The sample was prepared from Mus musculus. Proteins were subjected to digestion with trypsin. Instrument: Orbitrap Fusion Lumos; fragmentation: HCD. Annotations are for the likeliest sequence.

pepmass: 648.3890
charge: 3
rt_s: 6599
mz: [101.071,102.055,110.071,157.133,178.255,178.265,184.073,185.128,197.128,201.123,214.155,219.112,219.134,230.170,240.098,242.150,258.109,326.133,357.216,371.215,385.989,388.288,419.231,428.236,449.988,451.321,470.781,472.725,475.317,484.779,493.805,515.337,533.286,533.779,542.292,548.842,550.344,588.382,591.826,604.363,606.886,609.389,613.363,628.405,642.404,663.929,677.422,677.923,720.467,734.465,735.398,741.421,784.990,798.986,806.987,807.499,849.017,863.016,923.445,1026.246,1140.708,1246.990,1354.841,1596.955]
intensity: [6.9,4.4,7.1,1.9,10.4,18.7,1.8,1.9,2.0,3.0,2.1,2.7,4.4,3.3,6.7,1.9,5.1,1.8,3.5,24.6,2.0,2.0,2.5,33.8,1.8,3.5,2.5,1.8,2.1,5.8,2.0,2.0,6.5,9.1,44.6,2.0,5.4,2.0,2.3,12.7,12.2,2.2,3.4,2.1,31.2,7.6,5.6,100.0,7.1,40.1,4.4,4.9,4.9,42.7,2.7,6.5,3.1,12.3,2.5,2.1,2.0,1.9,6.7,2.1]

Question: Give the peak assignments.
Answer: b10++ (677.923), b12++ (798.986), b11++ (734.465), b9++ (642.404), b13++ (863.016), b8++ (606.886), imm(Q) (101.071), internal EQ-H2O (240.098), b10 (1354.841), b7++ (550.344), internal EQ (258.109), y2 (219.134), imm(E) (102.055), y2-H2O (201.123), b12 (1596.955), internal QL-CO (214.155), b6++ (493.805), internal LA-CO (157.133), internal LA (185.128), internal QL (242.150)

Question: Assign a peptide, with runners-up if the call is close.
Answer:
* [+304.2071]-SVLRPELLAAIEQLS - very strong, 99%

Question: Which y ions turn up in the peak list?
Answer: y2.